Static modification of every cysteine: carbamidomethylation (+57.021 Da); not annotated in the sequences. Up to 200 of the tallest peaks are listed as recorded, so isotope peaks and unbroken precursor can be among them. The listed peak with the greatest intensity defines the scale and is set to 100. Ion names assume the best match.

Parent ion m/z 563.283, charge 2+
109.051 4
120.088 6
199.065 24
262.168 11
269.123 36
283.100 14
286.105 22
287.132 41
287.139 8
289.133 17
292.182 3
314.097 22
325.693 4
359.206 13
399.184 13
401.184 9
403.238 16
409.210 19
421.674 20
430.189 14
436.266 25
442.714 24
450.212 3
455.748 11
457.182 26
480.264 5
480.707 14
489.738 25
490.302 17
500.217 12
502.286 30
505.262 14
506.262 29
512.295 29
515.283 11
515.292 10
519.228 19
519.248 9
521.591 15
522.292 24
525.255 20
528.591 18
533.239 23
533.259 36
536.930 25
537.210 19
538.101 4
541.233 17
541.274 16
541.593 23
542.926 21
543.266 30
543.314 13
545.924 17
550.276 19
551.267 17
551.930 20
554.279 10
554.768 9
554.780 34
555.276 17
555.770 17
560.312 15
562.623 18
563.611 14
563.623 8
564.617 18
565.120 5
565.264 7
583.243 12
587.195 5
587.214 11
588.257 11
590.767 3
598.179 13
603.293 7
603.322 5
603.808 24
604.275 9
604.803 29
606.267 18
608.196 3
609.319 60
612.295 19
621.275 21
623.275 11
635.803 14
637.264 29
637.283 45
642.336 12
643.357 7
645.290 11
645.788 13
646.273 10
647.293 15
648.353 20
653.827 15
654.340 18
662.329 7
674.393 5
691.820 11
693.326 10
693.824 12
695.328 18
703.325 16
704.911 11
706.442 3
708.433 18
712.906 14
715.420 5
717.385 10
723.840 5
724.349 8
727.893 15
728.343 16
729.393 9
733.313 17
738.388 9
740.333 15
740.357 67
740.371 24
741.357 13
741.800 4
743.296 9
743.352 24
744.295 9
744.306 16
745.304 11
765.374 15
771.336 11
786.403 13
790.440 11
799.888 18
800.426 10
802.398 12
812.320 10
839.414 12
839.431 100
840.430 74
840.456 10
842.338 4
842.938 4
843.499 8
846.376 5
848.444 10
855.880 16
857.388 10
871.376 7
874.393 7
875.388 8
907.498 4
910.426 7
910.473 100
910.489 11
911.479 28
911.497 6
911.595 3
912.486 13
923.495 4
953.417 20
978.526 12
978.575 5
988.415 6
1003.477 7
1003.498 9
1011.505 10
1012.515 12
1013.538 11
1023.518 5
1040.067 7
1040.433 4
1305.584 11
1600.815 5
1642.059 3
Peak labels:
409.210 → y_3
522.292 → y_4
609.319 → y_5
740.371 → y_6
839.431 → y_7
910.473 → y_8
455.748 → y_8^2+
1011.505 → y_9
506.262 → y_9^2+
287.132 → b_3
604.275 → b_6
505.262 → y_4-NH3
269.123 → b_3-H2O
500.217 → b_5-NH3
554.279 → precursor-H2O^2+
554.780 → precursor-NH3^2+
555.276 → precursor-NH3^2+ isotope
840.430 → y_7 isotope
911.479 → y_8 isotope
912.486 → y_8 2nd isotope
1012.515 → y_9 isotope
Best candidate: NTAVMSIFDK
Estimated probability: 99%
Molecular formula: C49H80N12O16S | Intensity explained: 25% | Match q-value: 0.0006 | Source protein: M18 family aminopeptidase 1 (NEF87_002467, A0ABY6HTI5) | Location: 309-318 | Organism: Candidatus Lokiarchaeum | Measured neutral mass: 1124.551 Da | Order taken from the database: F8-K10

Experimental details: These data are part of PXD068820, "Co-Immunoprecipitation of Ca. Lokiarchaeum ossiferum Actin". Sample origin: Candidatus Lokiarchaeum ossiferum. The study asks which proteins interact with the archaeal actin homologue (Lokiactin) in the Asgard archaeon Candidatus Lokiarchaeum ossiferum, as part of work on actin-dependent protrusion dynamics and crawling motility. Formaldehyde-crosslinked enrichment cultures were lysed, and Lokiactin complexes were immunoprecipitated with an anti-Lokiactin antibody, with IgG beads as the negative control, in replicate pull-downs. The sample: material: formaldehyde-crosslinked cell lysate; treatment: anti-Lokiactin antibody pull-down; extract: immunoprecipitation, on-bead digest. Protein cleavage by trypsin. Instrument = timsTOF HT.